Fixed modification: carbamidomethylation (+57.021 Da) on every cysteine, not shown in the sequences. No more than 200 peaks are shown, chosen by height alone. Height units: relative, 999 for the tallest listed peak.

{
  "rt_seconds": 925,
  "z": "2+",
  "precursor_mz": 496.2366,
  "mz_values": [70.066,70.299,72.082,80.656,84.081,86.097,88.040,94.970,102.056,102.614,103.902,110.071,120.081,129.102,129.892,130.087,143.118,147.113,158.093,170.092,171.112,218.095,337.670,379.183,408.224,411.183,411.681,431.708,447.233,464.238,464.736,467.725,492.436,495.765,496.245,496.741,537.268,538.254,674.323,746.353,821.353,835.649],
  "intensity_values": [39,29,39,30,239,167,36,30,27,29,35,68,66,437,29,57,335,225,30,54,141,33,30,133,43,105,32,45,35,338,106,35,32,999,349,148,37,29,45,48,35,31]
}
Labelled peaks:
y1 +K	147.113
y3 +NF	408.224
y4 +E	537.268
y5 +H	674.323
y5 2+	337.670
y6 +M[+15.9949]	821.353
y6 2+	411.183
y7 2+ +L	467.725
b2 +GL	171.112
y1-H2O	129.102
y1-NH3	130.087
y6-CH4SO 2+	379.183
a2	143.118
precursor-CH4SO 2+	464.238
imm(K-NH3)	84.081
imm(L/I)	86.097
imm(E)	102.056
imm(H)	110.071
imm(F)	120.081
y6 2+ 13C	411.681
precursor-CH4SO 2+ 13C	464.736
Top hit: GLM[+15.9949]HENFK
Probability: 0.99
Next best: none
Mods: oxidation on M3 | Calculated mass: 990.4593 Da | Error: -0.7 ppm | Backbone bonds with an ion: 6 of 7 | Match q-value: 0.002 | Order not fixed by the main ion series: N6-F7

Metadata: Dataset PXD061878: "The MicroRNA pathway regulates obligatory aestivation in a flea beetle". The analysed material came from Psylliodes chrysocephalus. Conditions of this sample: material: whole body, adult females (pool of 4). Proteins were digested with trypsin. Setup: Q Exactive, HCD.